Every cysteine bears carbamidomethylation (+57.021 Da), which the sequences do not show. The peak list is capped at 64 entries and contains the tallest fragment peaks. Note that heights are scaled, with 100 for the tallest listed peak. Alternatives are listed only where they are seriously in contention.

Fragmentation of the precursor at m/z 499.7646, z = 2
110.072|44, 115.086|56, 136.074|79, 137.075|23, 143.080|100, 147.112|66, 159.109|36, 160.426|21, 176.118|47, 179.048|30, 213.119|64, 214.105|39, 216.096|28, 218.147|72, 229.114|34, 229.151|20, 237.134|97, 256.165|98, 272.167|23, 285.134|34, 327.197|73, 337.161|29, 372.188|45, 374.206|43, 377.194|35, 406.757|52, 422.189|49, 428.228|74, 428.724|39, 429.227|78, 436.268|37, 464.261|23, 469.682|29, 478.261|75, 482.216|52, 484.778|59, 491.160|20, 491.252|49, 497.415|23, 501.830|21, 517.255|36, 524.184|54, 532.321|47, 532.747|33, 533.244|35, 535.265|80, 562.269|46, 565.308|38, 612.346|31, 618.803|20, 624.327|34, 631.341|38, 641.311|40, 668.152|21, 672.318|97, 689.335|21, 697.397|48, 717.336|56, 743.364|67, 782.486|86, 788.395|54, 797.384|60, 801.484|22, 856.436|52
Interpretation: [Carbamyl]-VIAHTQMR - 85%
Precursor error: +1.9 ppm | Explained intensity: 31% | From protein: Large ribosomal subunit protein uL3 (RPL3, P39023) | Taxon: Homo sapiens | Precursor neutral mass: 997.515 Da
Assigned peaks:
ion	m/z
b1	143.080
b2	256.165
y5	672.318
y4	535.265
b3	327.197
y6	743.364
a1	115.086
y7	856.436
parent-NH3++	491.252
y6++	372.188
imm. H	110.072
y7++	428.724
b5	565.308
a4	436.268
y4-H2O	517.255
b4	464.261

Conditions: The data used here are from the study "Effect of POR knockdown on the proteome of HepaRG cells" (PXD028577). Source species: Homo sapiens. Proteomic effects of CRISPR/Cas9-mediated POR knockdown in the human hepatic cell line HepaRG were studied. Two independent POR knockdown lines were compared with a vector control line using label-free LC-MS/MS, with three biological replicates each. Conditions of this sample: strain: HepaRG; material: differentiated HepaRG cells; genotype: vector control. Enzyme used for proteolysis: trypsin. Instrument of acquisition: 6550 iFunnel Q-TOF LC/MS.